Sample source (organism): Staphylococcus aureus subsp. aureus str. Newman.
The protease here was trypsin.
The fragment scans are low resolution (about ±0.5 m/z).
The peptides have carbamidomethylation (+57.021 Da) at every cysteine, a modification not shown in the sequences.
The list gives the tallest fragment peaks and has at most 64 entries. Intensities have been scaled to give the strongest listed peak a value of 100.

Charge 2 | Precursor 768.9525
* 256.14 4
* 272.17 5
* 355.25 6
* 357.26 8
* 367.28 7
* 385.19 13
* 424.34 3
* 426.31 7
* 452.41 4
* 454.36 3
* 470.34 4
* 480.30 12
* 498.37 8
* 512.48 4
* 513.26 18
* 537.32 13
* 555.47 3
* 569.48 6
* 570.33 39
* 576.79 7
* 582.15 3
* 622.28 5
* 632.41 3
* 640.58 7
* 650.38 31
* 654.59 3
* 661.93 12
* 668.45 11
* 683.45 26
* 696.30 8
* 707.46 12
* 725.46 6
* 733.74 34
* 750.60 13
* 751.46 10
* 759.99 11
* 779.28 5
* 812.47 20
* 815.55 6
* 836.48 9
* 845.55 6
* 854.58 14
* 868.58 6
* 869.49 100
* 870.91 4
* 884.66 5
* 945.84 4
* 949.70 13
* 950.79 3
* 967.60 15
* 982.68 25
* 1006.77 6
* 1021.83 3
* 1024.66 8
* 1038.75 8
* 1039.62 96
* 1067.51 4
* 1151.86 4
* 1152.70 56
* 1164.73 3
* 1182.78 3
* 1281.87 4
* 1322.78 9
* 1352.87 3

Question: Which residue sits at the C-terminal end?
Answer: It is arginine (R).

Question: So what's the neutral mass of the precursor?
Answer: 1535.890 Da; that is (m/z − 1.00728) times 2.

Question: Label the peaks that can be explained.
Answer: 256.14 [y2 +AR[+10.0083]]; 355.25 [y3 +V]; 426.31 [y4 +A]; 513.26 [y5 +S]; 570.33 [y6 +G]; 683.45 [y7 +I]; 812.47 [y8 +E]; 869.49 [y9 +G]; 982.68 [y10 +L]; 1039.62 [y11 +G]; 1152.70 [y12 +I]; 576.79 [y12^2]; 1322.78 [y14 +GI]; 661.93 [y14^2]; 272.17 [b3 +TIG]; 385.19 [b4 +I]; 498.37 [b5 +I]; 555.47 [b6 +G]; 668.45 [b7 +L]; 725.46 [b8 +G]; 854.58 [b9 +E]; 967.60 [b10 +I]; 1024.66 [b11 +G]; 1182.78 [b13 +SA]; 1281.87 [b14 +V]; 1352.87 [b15 +A]; 367.28 [b4-H2O]; 480.30 [b5-H2O]; 537.32 [b6-H2O]; 650.38 [b7-H2O]; 707.46 [b8-H2O]; 836.48 [b9-H2O]; 949.70 [b10-H2O]; 1164.73 [b13-H2O]; 357.26 [a4]; 470.34 [a5]; 640.58 [a7]; 759.99 [parent-H2O^2]; 950.79 [b10-H2O M+1]

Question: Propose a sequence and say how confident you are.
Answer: TIGIIGLGEIGSAVAR[+10.0083]
Certainty: 0.99

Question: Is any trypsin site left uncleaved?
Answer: No missed cleavages.

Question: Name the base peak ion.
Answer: The ion at m/z 869.49 is y9, corresponding to the last 9 residues (GEIGSAVAR), charge 1+.

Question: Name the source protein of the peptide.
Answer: Putative 2-hydroxyacid dehydrogenase SAV2305 (SAV2305, Q99RW8), residues 147 to 162.

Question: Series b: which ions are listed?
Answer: b3, b4, b5, b6, b7, b8, b9, b10, b11, b13, b14 and b15.